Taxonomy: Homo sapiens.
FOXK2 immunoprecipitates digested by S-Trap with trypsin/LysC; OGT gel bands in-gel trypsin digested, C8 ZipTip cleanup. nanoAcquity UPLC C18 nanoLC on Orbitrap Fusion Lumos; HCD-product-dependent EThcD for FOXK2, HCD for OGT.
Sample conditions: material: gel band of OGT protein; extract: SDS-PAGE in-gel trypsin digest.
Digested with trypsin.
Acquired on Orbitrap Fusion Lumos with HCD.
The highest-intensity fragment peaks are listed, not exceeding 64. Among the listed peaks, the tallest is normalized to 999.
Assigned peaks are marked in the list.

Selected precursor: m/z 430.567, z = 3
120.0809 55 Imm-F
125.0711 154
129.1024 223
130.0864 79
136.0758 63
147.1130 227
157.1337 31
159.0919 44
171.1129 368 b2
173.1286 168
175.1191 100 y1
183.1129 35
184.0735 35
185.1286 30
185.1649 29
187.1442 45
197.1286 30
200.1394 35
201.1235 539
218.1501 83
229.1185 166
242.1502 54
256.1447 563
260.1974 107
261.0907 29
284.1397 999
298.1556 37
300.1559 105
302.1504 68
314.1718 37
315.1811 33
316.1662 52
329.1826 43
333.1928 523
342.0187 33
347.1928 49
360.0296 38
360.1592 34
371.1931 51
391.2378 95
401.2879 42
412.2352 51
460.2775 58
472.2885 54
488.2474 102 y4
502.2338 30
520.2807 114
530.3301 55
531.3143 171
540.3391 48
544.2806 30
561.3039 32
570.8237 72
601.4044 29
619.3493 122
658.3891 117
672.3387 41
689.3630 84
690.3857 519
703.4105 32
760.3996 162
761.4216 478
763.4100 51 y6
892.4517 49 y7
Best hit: LGNIEFKPESR [0.90]
Chemical formula: C57H92N16O18; Theoretical neutral mass: 1288.6776 Da; Explained intensity: 9%; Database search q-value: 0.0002; From protein: Unconventional myosin-Ib (MYO1B, O43795); Precursor neutral mass: 1288.679 Da; Stretches of unproven order: L1-G2, N3-I4, F6-K7, P8-S10